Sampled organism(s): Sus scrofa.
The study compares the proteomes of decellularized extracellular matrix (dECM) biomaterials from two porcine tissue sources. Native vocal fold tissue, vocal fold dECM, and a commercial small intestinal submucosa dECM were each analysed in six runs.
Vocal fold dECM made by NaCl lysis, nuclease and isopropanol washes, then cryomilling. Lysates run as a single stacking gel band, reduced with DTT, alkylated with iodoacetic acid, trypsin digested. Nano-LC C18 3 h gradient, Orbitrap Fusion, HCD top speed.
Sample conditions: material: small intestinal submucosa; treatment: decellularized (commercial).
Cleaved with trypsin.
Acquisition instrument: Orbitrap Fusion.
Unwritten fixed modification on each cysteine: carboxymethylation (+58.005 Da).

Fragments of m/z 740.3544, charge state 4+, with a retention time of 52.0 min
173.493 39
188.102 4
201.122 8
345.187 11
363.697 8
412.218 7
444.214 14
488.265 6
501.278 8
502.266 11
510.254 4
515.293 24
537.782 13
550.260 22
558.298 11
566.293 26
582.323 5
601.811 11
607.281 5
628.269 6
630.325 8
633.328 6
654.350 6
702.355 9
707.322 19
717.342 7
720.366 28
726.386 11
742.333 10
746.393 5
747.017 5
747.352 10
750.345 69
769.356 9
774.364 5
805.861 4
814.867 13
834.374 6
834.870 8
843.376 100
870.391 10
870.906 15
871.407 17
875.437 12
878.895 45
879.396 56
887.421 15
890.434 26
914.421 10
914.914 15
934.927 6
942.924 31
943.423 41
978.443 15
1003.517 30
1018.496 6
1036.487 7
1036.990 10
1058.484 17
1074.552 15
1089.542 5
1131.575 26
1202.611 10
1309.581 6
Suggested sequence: GPP[+15.9949]GPQGLP[+15.9949]GLAGAAGEP[+15.9949]GRDGNP[+15.9949]GSDGLP[+15.9949]GR
Confidence: 65%
Close rivals: something else (prob. 35%)
Measured neutral mass: 2957.388 Da
Labelled peaks: [(345.187, "y3"), (412.218, "internal-QGLP[+15.9949]"), (444.214, "y9 2+"), (515.293, "y5"), (550.260, "b6"), (566.293, "internal-P[+15.9949]GPQGL"), (607.281, "b7"), (630.325, "y6"), (702.355, "b8-H2O"), (720.366, "b8"), (747.017, "y24 3+"), (747.352, "y24 3+ isotope"), (750.345, "y15 2+"), (774.364, "y8"), (805.861, "y16-H2O 2+"), (814.867, "y16 2+"), (834.374, "y17-H2O 2+"), (834.870, "y17-NH3 2+"), (843.376, "y17 2+"), (870.391, "y9-NH3"), (878.895, "y18 2+"), (879.396, "y18 2+ isotope"), (887.421, "y9"), (890.434, "b10"), (914.421, "y19 2+"), (942.924, "y20 2+"), (943.423, "y20 2+ isotope"), (978.443, "y21 2+"), (1003.517, "b11"), (1036.487, "b23 2+"), (1036.990, "b23 2+ isotope"), (1058.484, "y11"), (1074.552, "b12"), (1131.575, "b13"), (1202.611, "b14")]